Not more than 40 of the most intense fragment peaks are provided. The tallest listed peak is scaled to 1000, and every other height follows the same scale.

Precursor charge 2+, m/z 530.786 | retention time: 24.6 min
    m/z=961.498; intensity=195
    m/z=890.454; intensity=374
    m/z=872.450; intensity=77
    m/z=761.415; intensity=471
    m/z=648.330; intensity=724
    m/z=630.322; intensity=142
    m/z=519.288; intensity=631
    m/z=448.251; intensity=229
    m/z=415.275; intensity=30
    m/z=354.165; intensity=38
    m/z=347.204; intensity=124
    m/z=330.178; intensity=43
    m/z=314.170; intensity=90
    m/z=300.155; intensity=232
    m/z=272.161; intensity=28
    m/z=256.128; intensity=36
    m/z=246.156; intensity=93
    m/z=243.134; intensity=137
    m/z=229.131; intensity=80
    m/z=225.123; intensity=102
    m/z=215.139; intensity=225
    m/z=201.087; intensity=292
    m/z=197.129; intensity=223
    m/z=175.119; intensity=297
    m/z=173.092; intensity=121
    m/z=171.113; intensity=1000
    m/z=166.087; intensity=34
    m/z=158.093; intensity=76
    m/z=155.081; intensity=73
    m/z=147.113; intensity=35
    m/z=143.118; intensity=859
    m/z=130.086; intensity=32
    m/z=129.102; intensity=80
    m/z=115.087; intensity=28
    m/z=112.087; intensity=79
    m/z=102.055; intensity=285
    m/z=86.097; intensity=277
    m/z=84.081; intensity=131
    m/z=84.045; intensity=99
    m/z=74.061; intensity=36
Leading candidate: VAELEATTAR - near certain
Modifications: none
Molecular formula: C44H77N13O17
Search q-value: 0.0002
Order not fixed by the main ion series: none
Peak annotations:
Imm-T 74.061
Imm-E-H2O 84.045
Imm-L/I 86.097
Imm-E 102.055
Imm-R-NH3 112.087
a2 143.118
internal AT-H2O 155.081
y1-NH3 158.093
b2 171.113
internal AT 173.092
y1 175.119
internal AE 201.087
internal EL-CO 215.139
internal EL-H2O 225.123
y2-NH3 229.131
internal EL 243.134
y2 246.156
a3 272.161
b3 300.155
internal AEL 314.170
y3-NH3 330.178
y3 347.204
y4 448.251
y5 519.288
y6-H2O 630.322
y6 648.330
y7 761.415
y8-H2O 872.450
y8 890.454
y9 961.498

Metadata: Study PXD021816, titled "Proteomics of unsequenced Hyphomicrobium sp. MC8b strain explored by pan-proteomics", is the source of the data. The sample under study is from Hyphomicrobium sp. MC8b. Conditions of this sample: strain: MC8b; material: cells; medium: mineral minimal medium; time: exponential phase; genome: PRJEB40967. Protease used: trypsin. The instrument used was Q Exactive HF.